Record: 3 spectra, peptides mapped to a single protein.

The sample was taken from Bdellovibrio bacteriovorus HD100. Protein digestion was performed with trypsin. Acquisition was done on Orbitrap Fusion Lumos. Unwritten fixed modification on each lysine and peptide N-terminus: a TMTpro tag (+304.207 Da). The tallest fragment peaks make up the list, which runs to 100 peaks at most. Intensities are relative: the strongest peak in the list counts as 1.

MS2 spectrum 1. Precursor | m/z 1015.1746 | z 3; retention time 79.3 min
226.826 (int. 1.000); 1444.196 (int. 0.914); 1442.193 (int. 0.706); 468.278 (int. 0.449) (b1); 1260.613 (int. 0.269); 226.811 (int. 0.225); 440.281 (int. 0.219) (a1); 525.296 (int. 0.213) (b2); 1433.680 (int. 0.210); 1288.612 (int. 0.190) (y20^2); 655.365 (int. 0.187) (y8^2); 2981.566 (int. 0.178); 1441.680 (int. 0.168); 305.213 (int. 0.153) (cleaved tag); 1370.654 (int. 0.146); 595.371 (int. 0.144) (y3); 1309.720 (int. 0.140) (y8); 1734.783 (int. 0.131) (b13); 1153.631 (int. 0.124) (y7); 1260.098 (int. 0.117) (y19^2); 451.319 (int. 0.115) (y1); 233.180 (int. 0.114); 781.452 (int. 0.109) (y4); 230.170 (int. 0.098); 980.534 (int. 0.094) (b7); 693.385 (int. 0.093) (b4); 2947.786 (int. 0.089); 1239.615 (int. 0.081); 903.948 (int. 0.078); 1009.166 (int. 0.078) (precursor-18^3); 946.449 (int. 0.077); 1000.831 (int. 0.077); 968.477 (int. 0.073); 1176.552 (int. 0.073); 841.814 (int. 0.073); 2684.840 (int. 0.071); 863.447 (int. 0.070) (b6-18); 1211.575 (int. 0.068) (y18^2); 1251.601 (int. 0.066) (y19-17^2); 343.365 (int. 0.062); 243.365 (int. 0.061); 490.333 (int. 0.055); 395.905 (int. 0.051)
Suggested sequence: YGPASTVEESMYDRPFQWGSK
Reliability: confident
Competing matches: none found

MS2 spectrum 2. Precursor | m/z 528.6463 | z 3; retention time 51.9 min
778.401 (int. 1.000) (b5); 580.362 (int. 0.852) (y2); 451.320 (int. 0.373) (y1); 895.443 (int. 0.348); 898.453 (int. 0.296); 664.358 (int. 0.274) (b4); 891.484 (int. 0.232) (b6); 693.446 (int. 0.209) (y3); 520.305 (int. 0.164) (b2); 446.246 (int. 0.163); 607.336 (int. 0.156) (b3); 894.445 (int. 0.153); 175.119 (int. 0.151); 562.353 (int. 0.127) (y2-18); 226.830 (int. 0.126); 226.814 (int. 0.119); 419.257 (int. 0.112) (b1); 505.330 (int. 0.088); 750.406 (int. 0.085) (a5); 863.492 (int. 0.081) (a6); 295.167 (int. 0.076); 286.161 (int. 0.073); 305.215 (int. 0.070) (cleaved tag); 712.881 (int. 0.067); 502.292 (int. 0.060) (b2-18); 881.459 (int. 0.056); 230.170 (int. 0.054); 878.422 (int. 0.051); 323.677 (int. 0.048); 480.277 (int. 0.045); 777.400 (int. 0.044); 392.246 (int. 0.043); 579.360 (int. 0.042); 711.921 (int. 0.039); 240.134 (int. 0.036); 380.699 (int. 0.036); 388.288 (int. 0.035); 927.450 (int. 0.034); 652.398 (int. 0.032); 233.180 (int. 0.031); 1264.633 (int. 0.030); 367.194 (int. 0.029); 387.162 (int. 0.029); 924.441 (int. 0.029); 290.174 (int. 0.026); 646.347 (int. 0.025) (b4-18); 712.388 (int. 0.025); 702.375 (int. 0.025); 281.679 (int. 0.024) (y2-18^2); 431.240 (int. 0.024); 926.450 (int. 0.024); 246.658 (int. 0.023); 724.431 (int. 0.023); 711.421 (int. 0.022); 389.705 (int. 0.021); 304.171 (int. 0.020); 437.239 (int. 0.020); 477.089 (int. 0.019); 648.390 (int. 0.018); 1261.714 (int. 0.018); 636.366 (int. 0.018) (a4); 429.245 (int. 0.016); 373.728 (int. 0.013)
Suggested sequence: NTSGNLIEK
Reliability: confident
Competing matches: none found

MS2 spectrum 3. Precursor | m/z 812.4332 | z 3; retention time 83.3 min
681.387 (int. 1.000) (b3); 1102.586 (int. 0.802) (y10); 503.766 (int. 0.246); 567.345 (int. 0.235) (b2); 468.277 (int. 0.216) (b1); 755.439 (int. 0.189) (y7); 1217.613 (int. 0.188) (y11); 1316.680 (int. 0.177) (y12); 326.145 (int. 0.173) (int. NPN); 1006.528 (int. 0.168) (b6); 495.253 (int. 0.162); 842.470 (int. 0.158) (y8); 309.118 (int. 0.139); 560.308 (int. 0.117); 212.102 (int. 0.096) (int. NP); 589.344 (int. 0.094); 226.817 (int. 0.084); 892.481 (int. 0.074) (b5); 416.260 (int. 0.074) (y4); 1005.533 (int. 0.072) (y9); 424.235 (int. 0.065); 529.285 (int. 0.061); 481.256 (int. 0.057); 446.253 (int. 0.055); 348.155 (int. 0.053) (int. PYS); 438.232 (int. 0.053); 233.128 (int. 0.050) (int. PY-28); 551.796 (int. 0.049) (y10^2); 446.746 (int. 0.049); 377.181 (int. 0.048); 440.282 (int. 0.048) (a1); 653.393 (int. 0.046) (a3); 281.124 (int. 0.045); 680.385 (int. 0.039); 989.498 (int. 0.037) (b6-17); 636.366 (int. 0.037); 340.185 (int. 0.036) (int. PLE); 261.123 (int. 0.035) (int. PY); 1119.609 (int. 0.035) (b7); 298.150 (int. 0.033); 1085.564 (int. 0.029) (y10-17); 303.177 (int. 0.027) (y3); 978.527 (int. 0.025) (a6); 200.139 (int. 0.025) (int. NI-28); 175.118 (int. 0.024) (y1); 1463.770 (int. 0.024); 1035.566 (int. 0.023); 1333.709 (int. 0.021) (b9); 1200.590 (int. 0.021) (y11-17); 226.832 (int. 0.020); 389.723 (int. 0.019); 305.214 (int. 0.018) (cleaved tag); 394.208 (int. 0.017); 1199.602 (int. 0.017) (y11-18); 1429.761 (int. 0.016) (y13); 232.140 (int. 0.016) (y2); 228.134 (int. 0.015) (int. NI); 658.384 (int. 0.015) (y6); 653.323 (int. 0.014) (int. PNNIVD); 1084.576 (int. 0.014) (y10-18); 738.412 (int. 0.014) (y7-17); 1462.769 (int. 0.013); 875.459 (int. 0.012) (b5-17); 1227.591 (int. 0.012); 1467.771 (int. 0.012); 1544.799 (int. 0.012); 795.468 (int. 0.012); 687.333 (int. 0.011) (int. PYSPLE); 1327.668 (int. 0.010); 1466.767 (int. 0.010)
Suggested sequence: YVNPNNIVDPYSPLELAGR
Reliability: confident
Competing matches: none found

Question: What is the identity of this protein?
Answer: cytochrome-c oxidase (fixN, Q6MK05).

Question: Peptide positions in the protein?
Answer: NTSGNLIEK (2-10), YVNPNNIVDPYSPLELAGR (524-542), YGPASTVEESMYDRPFQWGSK (568-588).

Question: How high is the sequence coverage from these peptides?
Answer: 49 of 706 amino acid residues (7%).